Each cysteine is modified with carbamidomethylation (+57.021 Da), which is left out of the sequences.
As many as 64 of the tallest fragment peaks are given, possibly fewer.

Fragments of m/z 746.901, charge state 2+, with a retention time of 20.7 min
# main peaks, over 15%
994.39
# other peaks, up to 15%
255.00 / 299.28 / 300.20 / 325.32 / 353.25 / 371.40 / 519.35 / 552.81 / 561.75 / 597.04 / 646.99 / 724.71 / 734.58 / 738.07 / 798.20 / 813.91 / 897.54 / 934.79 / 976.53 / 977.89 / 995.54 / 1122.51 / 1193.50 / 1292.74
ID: TVVAKPYNTWASR (secure)
Mods: none
Explained intensity: 91%
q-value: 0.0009
Species: Lactiplantibacillus plantarum
Precursor neutral mass: 1491.787 Da
Peaks accounted for:
* 300.20 = b3
* 353.25 = b4-H2O
* 371.40 = b4
* 519.35 = y4
* 561.75 = y9 2+
* 646.99 = y11 2+
* 738.07 = p-H2O 2+
* 897.54 = y7
* 976.53 = y8-H2O
* 994.39 = y8
* 995.54 = y8 M+1
* 1122.51 = y9
* 1193.50 = y10

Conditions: The specimen is from Lactiplantibacillus plantarum WCFS1. Lactobacillus plantarum WCFS1 wild type and its lgt (prolipoprotein diacylglyceryl transferase) deletion mutant were compared by proteomics of culture supernatant proteins. The aim was to see how loss of lipoprotein acylation changes the secreted proteins, including release of lipoproteins. Experimental condition: strain: WCFS1; material: culture supernatant proteins; medium: chemically defined medium; extract: TCA precipitation, SDS-PAGE gel slices; genotype: lgt deletion mutant; fraction: gel slice 5. For digestion, trypsin was used. Which instrument and fragmentation? LTQ Orbitrap and CID. Fragment masses are of low resolution, good to about 0.5 m/z.